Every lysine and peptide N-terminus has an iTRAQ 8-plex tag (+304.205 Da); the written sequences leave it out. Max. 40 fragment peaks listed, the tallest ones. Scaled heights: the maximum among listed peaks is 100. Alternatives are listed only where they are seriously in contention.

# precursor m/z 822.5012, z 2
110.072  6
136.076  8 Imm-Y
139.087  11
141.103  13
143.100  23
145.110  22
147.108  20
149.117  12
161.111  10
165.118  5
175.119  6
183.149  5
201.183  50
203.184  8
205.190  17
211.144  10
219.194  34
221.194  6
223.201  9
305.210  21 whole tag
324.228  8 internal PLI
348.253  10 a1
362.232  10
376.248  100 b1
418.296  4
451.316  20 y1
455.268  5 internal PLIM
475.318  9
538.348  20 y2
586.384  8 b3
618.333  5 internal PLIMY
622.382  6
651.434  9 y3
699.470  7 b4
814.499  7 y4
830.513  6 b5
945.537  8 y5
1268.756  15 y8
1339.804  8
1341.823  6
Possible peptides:
* APLIMYISK	99%
Molecular formula: C63[13C]14H130N16[15N]2O18S; Calculated mass: 1642.9942 Da; Precursor error: -3.8 ppm; Cleavages seen: 7 of 8; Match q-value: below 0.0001

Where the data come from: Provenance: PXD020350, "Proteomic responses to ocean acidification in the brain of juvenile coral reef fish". This one is from Acanthochromis polyacanthus. Conditions of this sample: material: whole brain; time: juvenile, 5 weeks old; extract: protein, tryptic peptides, SCX fractionated; mixed channels: control and elevated CO2 (short-term, long-term, inter-generational) for sensitive and tolerant parental phenotypes. Proteins were digested with trypsin. What were the spectra measured on? Q Exactive HF.